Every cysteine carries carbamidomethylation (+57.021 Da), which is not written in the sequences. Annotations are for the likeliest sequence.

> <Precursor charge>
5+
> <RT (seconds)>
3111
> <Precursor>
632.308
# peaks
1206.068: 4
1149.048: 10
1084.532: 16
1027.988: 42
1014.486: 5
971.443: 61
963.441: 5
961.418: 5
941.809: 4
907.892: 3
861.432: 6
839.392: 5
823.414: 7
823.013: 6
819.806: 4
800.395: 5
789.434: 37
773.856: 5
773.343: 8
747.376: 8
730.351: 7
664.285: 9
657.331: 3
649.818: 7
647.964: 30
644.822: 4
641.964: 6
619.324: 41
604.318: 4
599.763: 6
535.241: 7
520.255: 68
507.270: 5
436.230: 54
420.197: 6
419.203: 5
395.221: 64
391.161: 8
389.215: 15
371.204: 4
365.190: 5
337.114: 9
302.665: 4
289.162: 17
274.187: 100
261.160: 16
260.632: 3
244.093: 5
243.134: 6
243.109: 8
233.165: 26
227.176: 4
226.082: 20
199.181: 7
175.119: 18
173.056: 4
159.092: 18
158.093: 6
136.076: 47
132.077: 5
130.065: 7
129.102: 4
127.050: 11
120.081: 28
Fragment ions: 175.119: y1, 274.187: y2, 389.215: y3, 520.255: y4, 260.632: y4²⁺, 619.324: y5, 747.376: y6, 861.432: y7, 839.392: b7, 420.197: b7²⁺, 535.241: b9²⁺, 599.763: b10²⁺, 664.285: b11²⁺, 971.443: b16²⁺, 647.964: b16³⁺, 1027.988: b17²⁺, 1084.532: b18²⁺, 1149.048: b19²⁺, 1206.068: b20²⁺, 158.093: y1-NH3, 371.204: y3-H2O, 730.351: y6-NH3, 365.190: y6-H2O²⁺, 657.331: y11-H2O²⁺, 199.181: internal-IL-CO, 226.082: internal-EN-H2O, 227.176: internal-IL, 243.109: internal-NQ, 243.134: internal-LE, 244.093: internal-EN
Peptide call: KHNLCGETEEEMIRVDILENQVMDVR (0.99)
Modified residues: only the fixed ones
Calculated monoisotopic mass: 3156.5002 Da
Cleavages seen: 14 of 25
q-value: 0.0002
Precursor neutral mass: 3156.504 Da
Order not shown by the fragments: K1-E7, T8-E9, M12-D16

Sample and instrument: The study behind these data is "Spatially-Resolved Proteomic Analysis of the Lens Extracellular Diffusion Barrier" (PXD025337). The sample is from Bos taurus. Experimental condition: material: lens cortex (laser capture microdissected). Proteolytic enzyme: trypsin. MS instrument: Q Exactive Plus | fragmentation: HCD.